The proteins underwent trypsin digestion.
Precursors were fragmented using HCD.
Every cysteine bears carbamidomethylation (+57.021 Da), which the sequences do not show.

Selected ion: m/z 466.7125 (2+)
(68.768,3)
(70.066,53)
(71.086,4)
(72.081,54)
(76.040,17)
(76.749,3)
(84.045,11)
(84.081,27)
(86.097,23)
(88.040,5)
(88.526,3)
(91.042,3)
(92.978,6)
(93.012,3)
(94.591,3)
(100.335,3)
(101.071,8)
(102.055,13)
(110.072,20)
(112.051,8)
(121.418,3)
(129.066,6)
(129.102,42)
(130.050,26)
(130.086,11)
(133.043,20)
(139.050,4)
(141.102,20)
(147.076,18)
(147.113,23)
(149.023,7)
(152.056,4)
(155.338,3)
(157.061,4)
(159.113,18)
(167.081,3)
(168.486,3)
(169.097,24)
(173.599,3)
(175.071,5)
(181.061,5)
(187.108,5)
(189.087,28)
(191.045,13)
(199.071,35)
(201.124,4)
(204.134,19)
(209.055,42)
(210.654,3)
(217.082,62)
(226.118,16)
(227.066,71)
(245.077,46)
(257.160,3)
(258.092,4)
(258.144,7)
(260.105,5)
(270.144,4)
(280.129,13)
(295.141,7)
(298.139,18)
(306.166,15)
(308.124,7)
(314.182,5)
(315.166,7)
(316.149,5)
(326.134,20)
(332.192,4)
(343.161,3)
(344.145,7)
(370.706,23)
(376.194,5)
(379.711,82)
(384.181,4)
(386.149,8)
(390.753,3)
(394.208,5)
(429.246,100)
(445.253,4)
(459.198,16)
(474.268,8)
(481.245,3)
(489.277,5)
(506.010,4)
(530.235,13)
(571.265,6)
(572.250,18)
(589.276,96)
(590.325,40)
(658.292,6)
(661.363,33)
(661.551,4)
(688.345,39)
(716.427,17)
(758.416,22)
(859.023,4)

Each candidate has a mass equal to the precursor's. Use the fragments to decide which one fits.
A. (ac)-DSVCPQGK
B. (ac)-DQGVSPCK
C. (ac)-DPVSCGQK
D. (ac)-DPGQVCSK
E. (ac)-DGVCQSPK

(ac)-DSVCPQGK (A).

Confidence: very high, 99%
Marked peaks: 70.066 Imm-P; 72.081 Imm-V; 84.045 Imm-Q-NH3; 84.081 Imm-K-NH3; 88.040 Imm-D; 101.071 Imm-Q; 129.102 y1-H2O; 130.050 a1; 130.086 y1-NH3; 133.043 Imm-C(cam); 147.113 y1; 187.108 y2-NH3; 204.134 y2; 217.082 a2; 226.118 PQ internal; 227.066 b2-H2O; 245.077 b2; 258.092 CP internal; 260.105 VC internal; 295.141 y5^2; 314.182 y3-H2O; 315.166 y3-NH3; 316.149 a3; 326.134 b3-H2O; 332.192 y3; 344.145 b3; 386.149 CPQ internal; 429.246 y4; 572.250 y5-NH3; 589.276 y5; 688.345 y6